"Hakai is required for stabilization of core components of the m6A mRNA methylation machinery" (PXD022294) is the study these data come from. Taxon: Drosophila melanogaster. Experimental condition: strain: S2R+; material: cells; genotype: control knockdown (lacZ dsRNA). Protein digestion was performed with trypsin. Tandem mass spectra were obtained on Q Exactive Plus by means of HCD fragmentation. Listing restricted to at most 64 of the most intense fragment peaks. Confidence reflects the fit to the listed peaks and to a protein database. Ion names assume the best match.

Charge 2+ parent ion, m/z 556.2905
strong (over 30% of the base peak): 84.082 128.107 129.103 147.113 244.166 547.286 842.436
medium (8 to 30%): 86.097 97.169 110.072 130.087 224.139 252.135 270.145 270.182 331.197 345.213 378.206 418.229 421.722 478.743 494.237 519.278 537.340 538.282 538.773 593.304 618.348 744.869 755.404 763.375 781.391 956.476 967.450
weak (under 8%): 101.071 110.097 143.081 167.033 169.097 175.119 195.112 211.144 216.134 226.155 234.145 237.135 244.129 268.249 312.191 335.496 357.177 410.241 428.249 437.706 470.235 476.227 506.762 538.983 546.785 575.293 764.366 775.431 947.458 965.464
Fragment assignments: imm K-NH3 (84.08), imm L/I (86.10), imm H (110.07), a1 (128.11), y1-H2O (129.10), y1-NH3 (130.09), y1 (147.11), y2-H2O (216.13), y2 (234.15), HV internal (237.14), b2-H2O (252.14), b2 (270.15), y3 (331.20), b3 (357.18), y7²⁺ (378.21), y4 (418.23), y8²⁺ (421.72), y9-NH3²⁺ (470.24), b4-H2O (476.23), y9²⁺ (478.74), b4 (494.24), y5 (519.28), prec-H2O²⁺ (547.29), b5-H2O (575.29), b5 (593.30), y6 (618.35), y7 (755.40), b7-H2O (763.38), b7 (781.39), y8 (842.44), b9-H2O (947.46), y9 (956.48), b9 (965.46)
Likeliest peptide: (ac)-LNSHVTSPSK - very likely
Modified residues: acetylation on the N-terminus
Molecular formula: C47H78N14O17
Calculated monoisotopic mass: 1110.5669 Da
Explained intensity: 70%
Bonds covered: 9 of 9
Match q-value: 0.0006
Organism: Drosophila melanogaster